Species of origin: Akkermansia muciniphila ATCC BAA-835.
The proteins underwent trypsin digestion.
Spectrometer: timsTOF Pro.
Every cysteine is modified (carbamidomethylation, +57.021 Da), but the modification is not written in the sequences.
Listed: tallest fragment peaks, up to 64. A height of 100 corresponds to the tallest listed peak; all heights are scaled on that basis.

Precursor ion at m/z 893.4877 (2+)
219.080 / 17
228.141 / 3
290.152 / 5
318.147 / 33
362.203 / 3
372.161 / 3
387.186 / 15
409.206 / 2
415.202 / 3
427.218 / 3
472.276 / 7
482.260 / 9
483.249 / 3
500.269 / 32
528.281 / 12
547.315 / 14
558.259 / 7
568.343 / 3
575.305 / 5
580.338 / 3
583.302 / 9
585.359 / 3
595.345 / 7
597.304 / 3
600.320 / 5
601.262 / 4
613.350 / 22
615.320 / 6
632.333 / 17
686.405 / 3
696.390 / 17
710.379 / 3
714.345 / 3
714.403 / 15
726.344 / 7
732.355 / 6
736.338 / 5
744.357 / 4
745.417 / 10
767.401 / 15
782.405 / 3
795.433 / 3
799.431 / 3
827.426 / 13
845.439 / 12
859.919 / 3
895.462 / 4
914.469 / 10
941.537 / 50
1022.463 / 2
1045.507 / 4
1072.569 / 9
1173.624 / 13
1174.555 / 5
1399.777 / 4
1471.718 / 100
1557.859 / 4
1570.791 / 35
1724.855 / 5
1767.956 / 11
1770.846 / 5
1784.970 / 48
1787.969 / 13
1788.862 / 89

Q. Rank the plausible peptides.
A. IDSALLTMPVIGNVQSK [99%]

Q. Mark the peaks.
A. 941.54 y(9); 500.27 b(5); 613.35 b(6); 696.39 b(7)-H2O; 632.33 y(6); 714.40 b(7); 387.19 b(4); 827.43 b(8)-H2O; 1173.62 y(11); 528.28 y(10)-NH3++; 845.44 b(8); 745.42 y(7); 482.26 b(5)-H2O; 1072.57 y(10); 595.35 b(6)-H2O; 472.28 a(5); 1557.86 y(15); 362.20 y(3); 585.36 a(6); 686.41 a(7); 580.34 internal PVIGNV

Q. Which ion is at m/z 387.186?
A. The signal at m/z 387.186 corresponds to b(4), namely the first 4 residues (IDSA), charge 1+.

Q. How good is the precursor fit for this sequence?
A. Using the theoretical m/z of 893.4926, one obtains an error of -5.5 ppm.

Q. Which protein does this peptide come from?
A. Type II secretion system protein (Amuc_1584, B2ULL7), residues 269 to 285.

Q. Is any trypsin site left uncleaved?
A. Zero.